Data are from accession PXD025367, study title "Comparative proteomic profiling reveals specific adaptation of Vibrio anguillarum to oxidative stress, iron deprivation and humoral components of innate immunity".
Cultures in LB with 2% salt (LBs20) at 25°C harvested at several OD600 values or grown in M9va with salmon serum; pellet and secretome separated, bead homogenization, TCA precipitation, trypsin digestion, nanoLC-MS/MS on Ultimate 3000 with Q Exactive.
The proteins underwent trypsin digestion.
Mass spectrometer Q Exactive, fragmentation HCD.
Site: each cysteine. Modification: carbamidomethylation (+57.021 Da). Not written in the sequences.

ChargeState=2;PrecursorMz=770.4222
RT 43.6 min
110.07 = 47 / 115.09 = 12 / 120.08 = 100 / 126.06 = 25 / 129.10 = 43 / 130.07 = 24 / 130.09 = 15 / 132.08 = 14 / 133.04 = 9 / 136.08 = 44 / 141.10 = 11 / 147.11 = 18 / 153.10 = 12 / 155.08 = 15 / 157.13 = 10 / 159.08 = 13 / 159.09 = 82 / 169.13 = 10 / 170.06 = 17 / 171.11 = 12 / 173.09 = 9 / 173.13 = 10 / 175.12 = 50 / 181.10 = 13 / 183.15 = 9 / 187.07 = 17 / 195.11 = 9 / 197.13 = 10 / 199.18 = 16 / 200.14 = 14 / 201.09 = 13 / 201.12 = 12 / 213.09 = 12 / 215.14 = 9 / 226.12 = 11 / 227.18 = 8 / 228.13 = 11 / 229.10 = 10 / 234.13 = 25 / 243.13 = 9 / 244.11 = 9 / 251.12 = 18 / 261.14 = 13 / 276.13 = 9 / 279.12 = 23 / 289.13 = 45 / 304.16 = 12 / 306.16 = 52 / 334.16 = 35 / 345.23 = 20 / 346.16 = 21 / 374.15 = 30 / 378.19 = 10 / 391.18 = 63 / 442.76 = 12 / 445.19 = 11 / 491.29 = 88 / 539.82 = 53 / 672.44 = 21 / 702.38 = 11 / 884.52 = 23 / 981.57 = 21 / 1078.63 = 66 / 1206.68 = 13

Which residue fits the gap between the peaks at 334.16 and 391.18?
The gap is 57.02, which matches glycine (G), residue mass 57.02.

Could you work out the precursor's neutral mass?
The neutral mass is 1538.830 Da, from (m/z − 1.00728) × 2.

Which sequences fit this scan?
WFGAPPPDLTLVAR [99%]

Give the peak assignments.
- 120.08: Imm-F
- 159.09: Imm-W
- 171.11: internal VA
- 175.12: y1
- 195.11: internal PP
- 197.13: internal LT-H2O
- 213.09: internal PD
- 215.14: internal LT
- 226.12: internal GAP
- 276.13: internal FGA
- 306.16: a2
- 334.16: b2
- 345.23: y3
- 391.18: b3
- 442.76: y8++
- 491.29: y9++
- 539.82: y10++
- 672.44: y6
- 884.52: y8
- 981.57: y9
- 1078.63: y10
- 1206.68: y12

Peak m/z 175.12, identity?
The peak at m/z 175.12 belongs to y1, i.e. the last residue (R), charge 1+.

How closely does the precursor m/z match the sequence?
+3.4 ppm, based on a calculated m/z of 770.4196.

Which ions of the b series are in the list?
b2 and b3.